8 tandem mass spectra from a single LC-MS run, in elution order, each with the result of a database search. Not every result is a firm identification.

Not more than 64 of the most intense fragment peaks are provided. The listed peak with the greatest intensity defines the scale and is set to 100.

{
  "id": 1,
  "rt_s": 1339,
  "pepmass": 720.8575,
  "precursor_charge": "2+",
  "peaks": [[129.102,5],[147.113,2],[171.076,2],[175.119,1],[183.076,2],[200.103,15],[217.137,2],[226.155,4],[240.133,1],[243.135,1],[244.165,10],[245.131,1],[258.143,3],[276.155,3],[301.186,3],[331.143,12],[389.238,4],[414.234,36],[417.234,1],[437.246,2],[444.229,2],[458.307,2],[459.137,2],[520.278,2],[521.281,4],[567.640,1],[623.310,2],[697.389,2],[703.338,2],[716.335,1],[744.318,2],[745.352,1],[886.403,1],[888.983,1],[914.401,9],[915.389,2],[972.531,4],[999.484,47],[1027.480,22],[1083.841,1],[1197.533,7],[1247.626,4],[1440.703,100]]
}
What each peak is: no assignments
Leading candidate: no reliable match

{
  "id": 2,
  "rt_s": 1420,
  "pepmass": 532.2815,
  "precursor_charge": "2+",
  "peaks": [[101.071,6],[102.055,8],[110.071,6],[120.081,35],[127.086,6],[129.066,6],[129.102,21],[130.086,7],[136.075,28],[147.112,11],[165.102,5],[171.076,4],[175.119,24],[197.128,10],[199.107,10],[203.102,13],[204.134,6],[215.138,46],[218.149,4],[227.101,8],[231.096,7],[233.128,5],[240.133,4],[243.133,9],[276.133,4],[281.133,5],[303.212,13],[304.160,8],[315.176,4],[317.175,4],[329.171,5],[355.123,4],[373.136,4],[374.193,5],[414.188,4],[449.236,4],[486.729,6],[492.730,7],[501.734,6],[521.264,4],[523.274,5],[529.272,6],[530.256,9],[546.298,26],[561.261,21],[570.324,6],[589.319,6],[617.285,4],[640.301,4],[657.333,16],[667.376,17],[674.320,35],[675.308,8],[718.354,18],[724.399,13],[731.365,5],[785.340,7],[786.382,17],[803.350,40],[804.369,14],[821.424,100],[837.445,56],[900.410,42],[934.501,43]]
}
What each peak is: 175.119: y1 +R | 303.212: y2 +K | 546.298: y4 +NE | 821.424: y6 +FQ | 934.501: y7 +I | 243.133: b2 +EI | 529.272: y4-NH3 | 657.333: y5-NH3 | 329.171: y5-NH3++ | 102.055: a1 | 215.138: a2 | 523.274: parent-H2O++ | 101.071: immonium Q | 120.081: immonium F
Leading candidate: EIFQNEKR
How sure: tentative, 60%
Alternative assignments: none close

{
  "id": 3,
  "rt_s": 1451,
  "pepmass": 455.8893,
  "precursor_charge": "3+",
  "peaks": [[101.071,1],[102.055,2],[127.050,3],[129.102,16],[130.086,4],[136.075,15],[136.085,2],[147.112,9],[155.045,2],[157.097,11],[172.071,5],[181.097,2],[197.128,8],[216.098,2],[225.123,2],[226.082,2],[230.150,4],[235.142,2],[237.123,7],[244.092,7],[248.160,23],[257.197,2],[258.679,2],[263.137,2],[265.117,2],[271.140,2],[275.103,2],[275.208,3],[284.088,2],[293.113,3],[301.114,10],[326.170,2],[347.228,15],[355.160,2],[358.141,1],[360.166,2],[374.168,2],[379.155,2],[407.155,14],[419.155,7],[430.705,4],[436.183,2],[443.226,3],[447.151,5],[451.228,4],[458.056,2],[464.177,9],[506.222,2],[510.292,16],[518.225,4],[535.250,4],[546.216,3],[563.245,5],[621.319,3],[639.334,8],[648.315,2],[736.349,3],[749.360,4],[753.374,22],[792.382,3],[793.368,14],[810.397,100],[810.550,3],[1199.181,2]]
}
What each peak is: no assignments
Leading candidate: not identified
Some peaks fit a peptide that may have been co-isolated: VGNEYVTK (2+, m/z 455.24): 147.112: y1 | 157.097: b2 | 248.160: y2 | 271.140: b3 | 347.228: y3 | 510.292: y4 | 563.245: b5 | 639.334: y5 | 753.374: y6 | 810.397: y7

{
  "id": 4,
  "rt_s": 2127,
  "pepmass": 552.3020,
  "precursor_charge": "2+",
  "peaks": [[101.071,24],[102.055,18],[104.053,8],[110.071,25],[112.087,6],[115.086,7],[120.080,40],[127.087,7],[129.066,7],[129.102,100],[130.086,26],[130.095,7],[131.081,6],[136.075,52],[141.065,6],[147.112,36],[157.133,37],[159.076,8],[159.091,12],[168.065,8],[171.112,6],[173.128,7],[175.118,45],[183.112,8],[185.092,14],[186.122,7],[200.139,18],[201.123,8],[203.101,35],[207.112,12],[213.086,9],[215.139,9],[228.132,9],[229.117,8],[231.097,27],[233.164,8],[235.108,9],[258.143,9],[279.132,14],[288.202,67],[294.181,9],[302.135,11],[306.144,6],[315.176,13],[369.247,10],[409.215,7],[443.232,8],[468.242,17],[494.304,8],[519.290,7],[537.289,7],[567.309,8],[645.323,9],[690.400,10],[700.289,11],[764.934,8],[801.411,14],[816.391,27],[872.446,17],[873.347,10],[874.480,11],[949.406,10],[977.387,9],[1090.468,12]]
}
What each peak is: no assignments
Leading candidate: unassigned

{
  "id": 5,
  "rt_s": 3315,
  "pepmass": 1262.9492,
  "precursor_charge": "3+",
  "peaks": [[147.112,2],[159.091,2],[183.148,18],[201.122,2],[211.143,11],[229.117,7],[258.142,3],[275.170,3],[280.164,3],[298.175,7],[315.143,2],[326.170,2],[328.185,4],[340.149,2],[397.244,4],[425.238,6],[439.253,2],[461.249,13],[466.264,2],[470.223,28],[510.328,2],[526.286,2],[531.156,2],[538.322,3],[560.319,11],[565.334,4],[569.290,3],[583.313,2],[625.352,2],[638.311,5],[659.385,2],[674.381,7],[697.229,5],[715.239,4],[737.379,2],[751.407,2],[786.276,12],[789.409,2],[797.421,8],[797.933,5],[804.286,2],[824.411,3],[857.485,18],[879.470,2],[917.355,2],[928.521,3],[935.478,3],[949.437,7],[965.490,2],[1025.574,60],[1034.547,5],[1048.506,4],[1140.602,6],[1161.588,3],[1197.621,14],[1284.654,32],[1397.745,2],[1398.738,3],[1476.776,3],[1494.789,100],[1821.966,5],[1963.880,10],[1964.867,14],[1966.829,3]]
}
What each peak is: no assignments
Leading candidate: no peptide assigned

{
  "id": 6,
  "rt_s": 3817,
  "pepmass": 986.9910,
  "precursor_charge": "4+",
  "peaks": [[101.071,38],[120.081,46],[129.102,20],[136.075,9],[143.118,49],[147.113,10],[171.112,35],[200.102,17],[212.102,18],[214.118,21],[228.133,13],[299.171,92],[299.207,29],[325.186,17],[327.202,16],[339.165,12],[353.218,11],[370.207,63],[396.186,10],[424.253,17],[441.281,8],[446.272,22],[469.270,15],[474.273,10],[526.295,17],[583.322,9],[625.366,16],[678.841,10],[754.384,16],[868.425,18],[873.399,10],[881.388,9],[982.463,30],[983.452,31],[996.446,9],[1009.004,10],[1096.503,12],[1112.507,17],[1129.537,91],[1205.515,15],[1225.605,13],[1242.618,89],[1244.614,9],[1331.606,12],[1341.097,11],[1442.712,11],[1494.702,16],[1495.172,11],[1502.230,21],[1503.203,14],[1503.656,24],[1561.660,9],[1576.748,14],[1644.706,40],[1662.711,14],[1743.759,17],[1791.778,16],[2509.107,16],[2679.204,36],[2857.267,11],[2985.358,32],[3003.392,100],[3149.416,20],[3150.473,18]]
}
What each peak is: no assignments
Leading candidate: unassigned

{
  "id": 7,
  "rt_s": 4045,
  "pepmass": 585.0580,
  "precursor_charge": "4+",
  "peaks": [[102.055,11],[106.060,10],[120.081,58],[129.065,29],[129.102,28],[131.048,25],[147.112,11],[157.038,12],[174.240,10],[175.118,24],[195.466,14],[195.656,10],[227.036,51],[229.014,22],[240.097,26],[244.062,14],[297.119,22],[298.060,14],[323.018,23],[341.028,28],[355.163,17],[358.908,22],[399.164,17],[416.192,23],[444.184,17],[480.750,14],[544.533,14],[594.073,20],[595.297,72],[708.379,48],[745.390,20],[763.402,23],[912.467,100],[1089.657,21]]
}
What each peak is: no assignments
Leading candidate: unknown

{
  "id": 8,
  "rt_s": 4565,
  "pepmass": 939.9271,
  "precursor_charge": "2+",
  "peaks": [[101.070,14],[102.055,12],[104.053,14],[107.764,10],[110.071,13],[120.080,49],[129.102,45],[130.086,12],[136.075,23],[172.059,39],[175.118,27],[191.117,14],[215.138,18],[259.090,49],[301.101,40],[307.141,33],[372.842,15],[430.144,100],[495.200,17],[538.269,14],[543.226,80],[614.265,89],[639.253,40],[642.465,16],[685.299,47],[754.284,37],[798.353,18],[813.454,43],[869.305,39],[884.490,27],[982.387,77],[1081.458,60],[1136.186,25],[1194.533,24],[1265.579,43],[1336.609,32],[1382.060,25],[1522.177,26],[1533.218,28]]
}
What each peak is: no assignments
Leading candidate: none found

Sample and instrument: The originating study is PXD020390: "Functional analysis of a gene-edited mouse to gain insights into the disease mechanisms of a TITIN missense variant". The analysed material came from Mus musculus. Sample conditions: material: heart. enzyme=trypsin. Spectrometer: Q Exactive.